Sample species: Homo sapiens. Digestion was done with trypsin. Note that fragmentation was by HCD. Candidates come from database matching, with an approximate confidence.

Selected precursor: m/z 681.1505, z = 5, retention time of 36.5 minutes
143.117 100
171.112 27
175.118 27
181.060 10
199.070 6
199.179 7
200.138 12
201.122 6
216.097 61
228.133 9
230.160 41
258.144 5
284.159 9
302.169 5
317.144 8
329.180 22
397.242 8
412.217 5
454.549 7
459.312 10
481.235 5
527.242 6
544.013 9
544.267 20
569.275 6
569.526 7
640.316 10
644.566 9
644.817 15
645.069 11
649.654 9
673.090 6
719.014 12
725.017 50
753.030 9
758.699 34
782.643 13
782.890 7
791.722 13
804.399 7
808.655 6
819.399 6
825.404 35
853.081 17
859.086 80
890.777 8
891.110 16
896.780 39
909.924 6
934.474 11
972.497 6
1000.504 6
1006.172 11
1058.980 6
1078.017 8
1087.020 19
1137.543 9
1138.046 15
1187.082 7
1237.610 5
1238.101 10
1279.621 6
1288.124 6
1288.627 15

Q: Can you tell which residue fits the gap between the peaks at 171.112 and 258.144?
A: A difference of 87.032 is observed; it matches serine (S), residue mass 87.032.

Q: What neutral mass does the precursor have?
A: 3400.716 Da, found by subtracting 1.00728 from the m/z and multiplying the difference by 5.

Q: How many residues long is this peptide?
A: Peptide length = 29 residues.

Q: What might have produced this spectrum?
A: GISQTNLITTVTPEKKAEEERDEEEDKRR (confidence 0.99)

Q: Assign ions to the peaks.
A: 175.12 [y1] | 459.31 [y3] | 230.16 [y3++] | 481.24 [y7++] | 454.55 [y10+++] | 909.92 [y14++] | 649.65 [y15+++] | 1087.02 [y17++] | 725.02 [y17+++] | 1137.54 [y18++] | 758.70 [y18+++] | 1187.08 [y19++] | 791.72 [y19+++] | 1237.61 [y20++] | 825.40 [y20+++] | 1288.12 [y21++] | 859.09 [y21+++] | 896.78 [y22+++] | 934.47 [y23+++] | 972.50 [y24+++] | 1006.17 [y25+++] | 171.11 [b2] | 258.14 [b3] | 1078.02 [y17-H2O++] | 1279.62 [y21-NH3++] | 143.12 [a2] | 200.14 [internal KA] | 201.12 [internal IS] | 216.10 [internal SQ] | 228.13 [internal NL] | 284.16 [internal TTV-H2O] | 302.17 [internal TTV] | 317.14 [internal SQT] | 329.18 [internal ISQ] | 1138.05 [y18++ iso1] | 1288.63 [y21++ iso1]

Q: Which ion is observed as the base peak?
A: At m/z 143.117 the ion is a2, which denotes the first 2 residues (GI), charge 1+, minus CO.

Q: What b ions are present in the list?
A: b2 and b3.

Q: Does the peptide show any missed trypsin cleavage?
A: 5 in total, after K15, K16, R21, K27 and R28.

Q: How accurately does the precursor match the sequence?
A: With a calculated m/z of 681.1487, the error comes to +2.7 ppm.